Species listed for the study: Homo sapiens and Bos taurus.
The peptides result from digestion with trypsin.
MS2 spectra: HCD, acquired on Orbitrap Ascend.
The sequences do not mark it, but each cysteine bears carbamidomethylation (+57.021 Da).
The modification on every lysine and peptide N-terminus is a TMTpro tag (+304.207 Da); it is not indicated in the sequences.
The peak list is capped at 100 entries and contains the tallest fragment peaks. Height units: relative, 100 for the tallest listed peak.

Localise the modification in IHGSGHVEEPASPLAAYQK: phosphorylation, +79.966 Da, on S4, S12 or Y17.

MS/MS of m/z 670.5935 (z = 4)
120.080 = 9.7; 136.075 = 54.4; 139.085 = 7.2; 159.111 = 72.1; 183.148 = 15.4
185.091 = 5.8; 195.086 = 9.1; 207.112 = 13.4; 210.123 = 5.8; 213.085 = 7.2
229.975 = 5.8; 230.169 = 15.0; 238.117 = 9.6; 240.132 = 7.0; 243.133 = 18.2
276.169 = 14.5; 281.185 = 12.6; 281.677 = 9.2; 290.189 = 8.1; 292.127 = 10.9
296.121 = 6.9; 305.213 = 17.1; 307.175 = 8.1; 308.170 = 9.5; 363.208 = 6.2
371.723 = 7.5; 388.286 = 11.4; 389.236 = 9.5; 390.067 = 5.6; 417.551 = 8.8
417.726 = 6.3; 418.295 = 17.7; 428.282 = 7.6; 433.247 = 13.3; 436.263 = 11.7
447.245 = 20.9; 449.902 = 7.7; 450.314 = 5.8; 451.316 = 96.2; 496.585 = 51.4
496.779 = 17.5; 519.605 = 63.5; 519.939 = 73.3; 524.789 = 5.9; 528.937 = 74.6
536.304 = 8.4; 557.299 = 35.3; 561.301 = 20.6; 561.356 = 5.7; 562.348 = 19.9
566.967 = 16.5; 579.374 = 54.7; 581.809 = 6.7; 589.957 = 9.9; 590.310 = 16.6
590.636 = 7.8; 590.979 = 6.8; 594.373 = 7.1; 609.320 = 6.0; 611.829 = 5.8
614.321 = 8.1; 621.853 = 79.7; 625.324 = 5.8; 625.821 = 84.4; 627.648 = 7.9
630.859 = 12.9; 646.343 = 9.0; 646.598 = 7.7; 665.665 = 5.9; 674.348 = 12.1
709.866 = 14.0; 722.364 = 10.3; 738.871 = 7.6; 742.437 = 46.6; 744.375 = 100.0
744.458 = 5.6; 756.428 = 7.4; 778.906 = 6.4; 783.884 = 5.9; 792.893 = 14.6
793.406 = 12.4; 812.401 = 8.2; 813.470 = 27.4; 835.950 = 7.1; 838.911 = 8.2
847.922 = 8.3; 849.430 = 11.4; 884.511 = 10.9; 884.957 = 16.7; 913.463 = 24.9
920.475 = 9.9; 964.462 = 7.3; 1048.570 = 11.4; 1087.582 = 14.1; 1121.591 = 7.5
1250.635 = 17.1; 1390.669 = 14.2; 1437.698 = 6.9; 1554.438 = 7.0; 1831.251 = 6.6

There is a fit between y3 at 742.437, y4 at 813.470 and y5 at 884.511 and S12, and none between y3 at 742.437, y4 at 813.470 and y5 at 884.511 and Y17. The modification must be on S12, not on S4, to fit b6++ at 447.245, b8++ at 561.301 and b9++ at 625.821. Result: site S12, IHGSGHVEEPAS[Phospho]PLAAYQK.

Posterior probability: 99%
What each peak is: 744.375 = b12-H3PO4++, 451.316 = y1, 625.821 = b9++, 579.374 = y2, 136.075 = imm. Y, 742.437 = y3, 813.470 = y4, 447.245 = b6++, 561.301 = b8++, 562.348 = y2-NH3, 418.295 = b1, 496.779 = b7++, 1250.635 = b9, 305.213 = whole tag, 884.957 = b15-H3PO4++, 709.866 = b11++, 674.348 = b10++, 292.127 = internal YQ, 884.511 = y5, 920.475 = b16-H3PO4++, 281.677 = y2-NH3++, 195.086 = internal HG, 417.551 = b9+++, 290.189 = y2++, 449.902 = b10+++, 1121.591 = b8, 371.723 = y3++, 756.428 = b5, 363.208 = y3-NH3++